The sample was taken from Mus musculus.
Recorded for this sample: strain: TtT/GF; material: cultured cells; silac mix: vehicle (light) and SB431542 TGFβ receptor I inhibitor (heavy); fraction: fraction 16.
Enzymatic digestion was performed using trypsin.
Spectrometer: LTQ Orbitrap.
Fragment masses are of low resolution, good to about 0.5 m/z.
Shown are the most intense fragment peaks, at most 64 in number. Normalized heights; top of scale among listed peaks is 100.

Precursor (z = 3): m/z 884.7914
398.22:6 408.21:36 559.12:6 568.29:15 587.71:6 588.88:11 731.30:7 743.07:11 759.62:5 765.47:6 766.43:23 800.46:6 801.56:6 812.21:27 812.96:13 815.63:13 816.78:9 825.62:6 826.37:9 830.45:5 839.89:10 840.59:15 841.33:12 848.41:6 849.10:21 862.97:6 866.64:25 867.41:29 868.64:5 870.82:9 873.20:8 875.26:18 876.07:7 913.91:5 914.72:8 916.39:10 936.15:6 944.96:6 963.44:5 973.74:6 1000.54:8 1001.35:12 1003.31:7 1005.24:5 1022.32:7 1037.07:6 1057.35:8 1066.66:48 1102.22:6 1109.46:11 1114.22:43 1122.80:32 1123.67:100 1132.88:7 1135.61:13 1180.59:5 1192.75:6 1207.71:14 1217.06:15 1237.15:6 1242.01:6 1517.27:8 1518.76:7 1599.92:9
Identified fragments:
y4	408.21
y7	765.47
y15^2	759.62
y18^2	913.91
y24^2	1217.06
b8	826.37
b9	963.44
b11	1135.61
b11^2	568.29
b16^2	766.43
b20^2	1001.35
b21^2	1066.66
b22^2	1122.80
b22-18^2	1114.22
Assignment: GR[Label:13C(6)]PAPGFHHGDGPGNAVQEIMIPASK[Label:13C(6)] - 99%
Modified residues: a heavy SILAC label on R2 and a heavy SILAC label on K26
Elemental formula: C103[13C]12H178N36O34S
Precursor mass error: +3.6 ppm
Bond coverage: 9 of 25
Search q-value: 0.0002
From protein: Far upstream element-binding protein 1 (Fubp1, Q91WJ8)
Order not fixed by the main ion series: G1-R2, P3-H8, G10-D11, G12-A16, V17-E19, P23-K26